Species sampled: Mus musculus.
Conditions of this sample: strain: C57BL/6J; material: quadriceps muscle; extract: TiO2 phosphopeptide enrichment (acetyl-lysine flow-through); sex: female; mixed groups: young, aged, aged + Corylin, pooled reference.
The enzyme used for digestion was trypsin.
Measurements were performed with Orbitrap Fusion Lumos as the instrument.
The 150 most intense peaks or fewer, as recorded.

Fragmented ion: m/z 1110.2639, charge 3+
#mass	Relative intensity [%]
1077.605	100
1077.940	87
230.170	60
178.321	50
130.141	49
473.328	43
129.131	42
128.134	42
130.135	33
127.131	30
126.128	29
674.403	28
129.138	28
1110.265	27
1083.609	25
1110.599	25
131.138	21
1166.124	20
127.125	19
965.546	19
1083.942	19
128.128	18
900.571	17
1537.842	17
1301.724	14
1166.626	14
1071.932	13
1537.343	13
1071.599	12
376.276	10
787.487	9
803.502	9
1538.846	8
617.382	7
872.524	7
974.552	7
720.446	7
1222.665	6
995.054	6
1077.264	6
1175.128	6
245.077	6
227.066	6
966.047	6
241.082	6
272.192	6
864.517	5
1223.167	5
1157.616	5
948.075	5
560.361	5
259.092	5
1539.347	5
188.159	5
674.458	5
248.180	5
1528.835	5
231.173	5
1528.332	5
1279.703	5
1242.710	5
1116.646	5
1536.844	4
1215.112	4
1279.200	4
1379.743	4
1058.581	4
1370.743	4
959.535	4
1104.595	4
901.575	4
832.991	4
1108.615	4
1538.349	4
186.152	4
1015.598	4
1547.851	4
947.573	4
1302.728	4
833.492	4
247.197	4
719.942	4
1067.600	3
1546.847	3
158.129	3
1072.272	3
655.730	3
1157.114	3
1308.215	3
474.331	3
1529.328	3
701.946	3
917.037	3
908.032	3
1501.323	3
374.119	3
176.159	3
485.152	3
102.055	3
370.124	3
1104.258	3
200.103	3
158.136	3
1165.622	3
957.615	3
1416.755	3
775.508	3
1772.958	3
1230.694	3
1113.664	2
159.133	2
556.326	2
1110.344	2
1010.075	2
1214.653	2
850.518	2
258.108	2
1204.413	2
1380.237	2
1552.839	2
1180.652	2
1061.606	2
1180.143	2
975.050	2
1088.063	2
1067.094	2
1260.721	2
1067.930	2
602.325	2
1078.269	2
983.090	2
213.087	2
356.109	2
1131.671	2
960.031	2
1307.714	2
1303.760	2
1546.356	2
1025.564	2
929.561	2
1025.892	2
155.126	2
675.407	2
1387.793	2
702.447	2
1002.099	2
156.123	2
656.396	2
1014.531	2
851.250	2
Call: (+229.16)-SK(+229.16)ES(+79.97)LQEAGK(+229.16)SDANTDLIGGSPK(+229.16) [99%]
PTMs: a TMT 6/10/11-plex tag on the N-terminus, a TMT 6/10/11-plex tag on K2, phosphorylation on S4, a TMT 6/10/11-plex tag on K10 and a TMT 6/10/11-plex tag on K23 | Molecular formula: C128[13C]16H243N32[15N]4O50P | Calculated mass: 3327.7735 Da | Error: -1.1 ppm | Explained intensity: 70% | Backbone bonds with an ion: 17 of 22 | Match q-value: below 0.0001 | Protein match: Monocarboxylate transporter 1 (Slc16a1, P53986) | Organism: Mus musculus
Peak assignments: 102.055 = Imm-E; 126.128 = tag reporter; 127.125 = tag reporter; 127.131 = tag reporter; 128.128 = tag reporter; 128.134 = tag reporter; 129.131 = tag reporter; 129.138 = tag reporter; 130.135 = tag reporter; 130.141 = tag reporter; 131.138 = tag reporter; 230.170 = tag ion; 231.173 = tag ion iso1; 258.108 = int. QE; 376.276 = y1; 473.328 = y2; 474.331 = y2 iso1; 560.361 = y3; 617.382 = y4; 656.396 = y5-H2O; 674.403 = y5; 674.458 = b2; 675.407 = y5 iso1; 775.508 = a3; 787.487 = y6; 803.502 = b3; 864.517 = b10-H3PO4++; 872.524 = b4-H3PO4; 900.571 = y7; 901.575 = y7 iso1; 908.032 = b11-H3PO4++; 959.535 = y15++; 960.031 = y15++ iso1; 965.546 = b12-H3PO4++; 966.047 = b12-H3PO4++ iso1; 995.054 = y16++; 1014.531 = b12++; 1015.598 = y8; 1077.605 = prec-H3PO4+++; 1077.940 = prec-H3PO4+++ iso1; 1078.269 = prec-H3PO4+++ iso2; 1104.258 = prec-H2O+++; 1104.595 = prec-H2O+++ iso1; 1108.615 = b15-H3PO4++; 1110.265 = prec+++; 1110.599 = prec+++ iso1; 1113.664 = b6-H3PO4; 1116.646 = y9; 1166.124 = b16-H3PO4++; 1166.626 = b16-H3PO4++ iso1; 1180.143 = y19++; 1180.652 = y19++ iso1; 1214.653 = y20-H3PO4++; 1215.112 = b16++; 1222.665 = b17-H3PO4++; 1223.167 = b17-H3PO4++ iso1; 1230.694 = y10; 1242.710 = b7-H3PO4; 1279.200 = b18-H3PO4++; 1279.703 = b18-H3PO4++ iso1; 1301.724 = y11; 1302.728 = y11 iso1; 1307.714 = b19-H3PO4++; 1308.215 = b19-H3PO4++ iso1; 1379.743 = b21-H3PO4++; 1380.237 = b21-H3PO4++ iso1; 1416.755 = y12